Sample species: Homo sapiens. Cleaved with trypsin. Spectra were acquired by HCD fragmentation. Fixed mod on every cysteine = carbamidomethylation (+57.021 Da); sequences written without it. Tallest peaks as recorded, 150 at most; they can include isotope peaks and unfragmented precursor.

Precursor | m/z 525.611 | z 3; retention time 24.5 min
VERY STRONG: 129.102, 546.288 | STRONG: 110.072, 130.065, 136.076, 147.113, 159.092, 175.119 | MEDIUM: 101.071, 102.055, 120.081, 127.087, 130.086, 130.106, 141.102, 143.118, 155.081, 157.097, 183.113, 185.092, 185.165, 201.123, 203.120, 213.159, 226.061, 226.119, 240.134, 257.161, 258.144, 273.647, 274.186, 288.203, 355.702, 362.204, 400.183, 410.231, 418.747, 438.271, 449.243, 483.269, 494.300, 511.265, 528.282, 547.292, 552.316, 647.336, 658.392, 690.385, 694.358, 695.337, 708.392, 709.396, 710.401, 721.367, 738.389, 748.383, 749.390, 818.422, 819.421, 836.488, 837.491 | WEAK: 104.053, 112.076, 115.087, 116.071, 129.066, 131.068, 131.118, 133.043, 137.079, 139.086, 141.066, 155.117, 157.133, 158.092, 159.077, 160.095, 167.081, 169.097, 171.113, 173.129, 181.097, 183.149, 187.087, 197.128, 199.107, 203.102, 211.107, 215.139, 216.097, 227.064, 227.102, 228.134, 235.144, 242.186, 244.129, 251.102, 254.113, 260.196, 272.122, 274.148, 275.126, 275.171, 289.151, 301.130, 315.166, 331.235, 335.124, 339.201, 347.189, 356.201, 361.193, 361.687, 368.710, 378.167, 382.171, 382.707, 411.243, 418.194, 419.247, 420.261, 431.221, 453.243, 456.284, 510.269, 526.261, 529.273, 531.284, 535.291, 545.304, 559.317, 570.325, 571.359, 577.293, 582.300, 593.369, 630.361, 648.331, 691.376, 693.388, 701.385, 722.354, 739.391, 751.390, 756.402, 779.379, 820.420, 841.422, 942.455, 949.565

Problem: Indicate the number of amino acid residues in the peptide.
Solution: The peptide is 14 residues long.

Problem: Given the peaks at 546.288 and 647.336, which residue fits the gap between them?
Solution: Observed 101.048, residue mass 101.048, matched to threonine (T).

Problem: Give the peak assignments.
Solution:
147.113 → y1
275.171 → y2
362.204 → y3
546.288 → y5
273.647 → y5++
647.336 → y6
748.383 → y7
819.421 → y8
456.284 → b4
570.325 → b5
756.402 → b6
129.102 → y1-H2O
130.086 → y1-NH3
257.161 → y2-H2O
258.144 → y2-NH3
431.221 → y4-H2O
528.282 → y5-H2O
315.166 → y6-H2O++
211.107 → b2-H2O
339.201 → b3-H2O
438.271 → b4-H2O
552.316 → b5-H2O
738.389 → b6-H2O
102.055 → a1
201.123 → a2
254.113 → int PSS-H2O
272.122 → int PSS
400.183 → int PSSQ
101.071 → Imm-Q
159.092 → Imm-W
130.106 → y1-H2O M+1
160.095 → Imm-W M+1
274.148 → y5++ M+1
547.292 → y5 M+1
739.391 → b6-H2O M+1
749.390 → y7 M+1
820.420 → y8 M+1

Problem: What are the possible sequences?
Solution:
  EVKVNWATTPSSQK (prob. 99%)

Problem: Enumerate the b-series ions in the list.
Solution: b4, b5 and b6.

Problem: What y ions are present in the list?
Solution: y1, y2, y3, y5, y6, y7 and y8.